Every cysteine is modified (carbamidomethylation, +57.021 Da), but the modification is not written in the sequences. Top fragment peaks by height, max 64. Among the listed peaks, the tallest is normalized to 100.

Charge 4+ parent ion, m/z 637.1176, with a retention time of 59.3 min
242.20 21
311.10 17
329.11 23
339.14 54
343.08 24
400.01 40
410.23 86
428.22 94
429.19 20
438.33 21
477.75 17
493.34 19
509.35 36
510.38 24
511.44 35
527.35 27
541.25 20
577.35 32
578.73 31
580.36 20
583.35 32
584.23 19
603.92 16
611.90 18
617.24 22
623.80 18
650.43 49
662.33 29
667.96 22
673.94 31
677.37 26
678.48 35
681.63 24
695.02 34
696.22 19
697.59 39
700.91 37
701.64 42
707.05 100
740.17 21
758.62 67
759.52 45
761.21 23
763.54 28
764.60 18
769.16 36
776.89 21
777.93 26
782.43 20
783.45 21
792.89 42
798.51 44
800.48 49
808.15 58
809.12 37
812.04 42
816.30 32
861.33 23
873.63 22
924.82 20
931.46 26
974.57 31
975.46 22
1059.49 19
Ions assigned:
ion	m/z
y6	701.64
y7	798.51
y7(2+)	400.01
y14(2+)	758.62
y15(2+)	808.15
y16(2+)	873.63
y18(2+)	974.57
y18(3+)	650.43
y20(2+)	1059.49
y20(3+)	707.05
y22(3+)	769.16
b3	242.20
b4	329.11
b6	527.35
b9	800.48
b10	931.46
b4-H2O	311.10
b7-H2O	580.36
b9-H2O	782.43
b5 or y12(3+)	428.22
Proposed peptides:
1. LGASVVATTMVPHVIASIPDKTLPK (confidence 0.99)
Calculated mass: 2544.4349 Da | Mass error: +2.5 ppm | Bond coverage: 10 of 24 | Protein's organism: Cutibacterium granulosum | Observed mass: 2544.441 Da | Order not shown by the fragments: L1-A3, P12-I18, D20-K25

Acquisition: Sampled organism(s): Cutibacterium granulosum DSM 20700. The proteins were cleaved with trypsin. The fragmentation method was CID, and the measurements were made on Orbitrap Fusion Lumos. Low-resolution MS/MS; allow 0.5 m/z on fragment masses.